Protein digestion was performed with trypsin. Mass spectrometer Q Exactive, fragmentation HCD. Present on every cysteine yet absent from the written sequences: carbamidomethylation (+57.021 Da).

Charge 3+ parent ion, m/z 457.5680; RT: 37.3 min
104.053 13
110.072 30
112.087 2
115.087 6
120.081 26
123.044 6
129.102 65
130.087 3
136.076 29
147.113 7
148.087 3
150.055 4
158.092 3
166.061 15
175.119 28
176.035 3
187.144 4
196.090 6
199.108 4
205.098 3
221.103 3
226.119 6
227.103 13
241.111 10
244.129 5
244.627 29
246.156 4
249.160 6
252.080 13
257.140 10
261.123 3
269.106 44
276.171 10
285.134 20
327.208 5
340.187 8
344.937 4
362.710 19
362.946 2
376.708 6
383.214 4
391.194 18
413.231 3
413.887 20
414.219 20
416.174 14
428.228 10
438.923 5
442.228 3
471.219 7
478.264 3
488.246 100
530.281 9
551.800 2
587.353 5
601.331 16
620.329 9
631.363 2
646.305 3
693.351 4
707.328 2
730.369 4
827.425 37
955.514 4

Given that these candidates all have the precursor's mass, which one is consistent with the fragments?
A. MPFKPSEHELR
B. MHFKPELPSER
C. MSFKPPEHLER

Best fit: B
Matched b and y ion counts: 2 for A, 15 for B and 2 for C.

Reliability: firm, 99%
What each peak is: 175.119 = y1+, 391.194 = y3+, 488.246 = y4+, 244.627 = y4++, 601.331 = y5+, 730.369 = y6+, 827.425 = y7+, 414.219 = y7++, 955.514 = y8+, 478.264 = y8++, 551.800 = y9++, 620.329 = y10++, 413.887 = y10+++, 269.106 = b2+, 416.174 = b3+, 442.228 = b7++, 158.092 = y1-NH3+, 471.219 = y4-NH3+, 241.111 = a2+, 199.108 = int. PE-CO, 227.103 = int. PE, 257.140 = int. HF-CO, 276.171 = int. FK, 285.134 = int. HF, 340.187 = int. PEL, 413.231 = int. HFK, 104.053 = immonium M, 110.072 = immonium H, 112.087 = immonium R-NH3, 120.081 = immonium F